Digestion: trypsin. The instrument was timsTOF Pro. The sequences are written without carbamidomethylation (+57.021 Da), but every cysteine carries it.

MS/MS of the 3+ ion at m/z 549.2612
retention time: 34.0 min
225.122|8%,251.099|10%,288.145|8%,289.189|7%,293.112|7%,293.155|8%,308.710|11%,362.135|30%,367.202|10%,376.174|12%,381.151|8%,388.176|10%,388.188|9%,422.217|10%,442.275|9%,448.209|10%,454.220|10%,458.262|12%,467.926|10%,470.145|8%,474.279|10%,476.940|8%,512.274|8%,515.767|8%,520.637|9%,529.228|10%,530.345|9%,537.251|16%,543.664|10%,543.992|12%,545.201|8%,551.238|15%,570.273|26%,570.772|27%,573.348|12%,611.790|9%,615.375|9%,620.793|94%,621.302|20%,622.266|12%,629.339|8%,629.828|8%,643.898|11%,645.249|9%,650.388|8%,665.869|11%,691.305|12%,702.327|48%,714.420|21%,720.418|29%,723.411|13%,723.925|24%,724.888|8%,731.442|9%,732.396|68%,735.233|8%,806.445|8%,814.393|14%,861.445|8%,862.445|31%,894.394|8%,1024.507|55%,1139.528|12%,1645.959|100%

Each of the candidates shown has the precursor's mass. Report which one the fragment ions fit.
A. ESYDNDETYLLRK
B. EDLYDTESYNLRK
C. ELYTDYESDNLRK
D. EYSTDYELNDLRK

Candidate C: ELYTDYESDNLRK.

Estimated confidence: 99%
Annotation:
- b2-18, 225.122
- b3-18, 388.188
- y7-18(2+), 422.217
- y4, 530.345
- y9(2+), 570.273
- y9(2+) M+1, 570.772
- y10-18(2+), 611.790
- y10(2+), 620.793
- b5, 622.266
- y11(2+), 702.327
- y6, 732.396
- y7, 861.445
- y8, 1024.507
- y9, 1139.528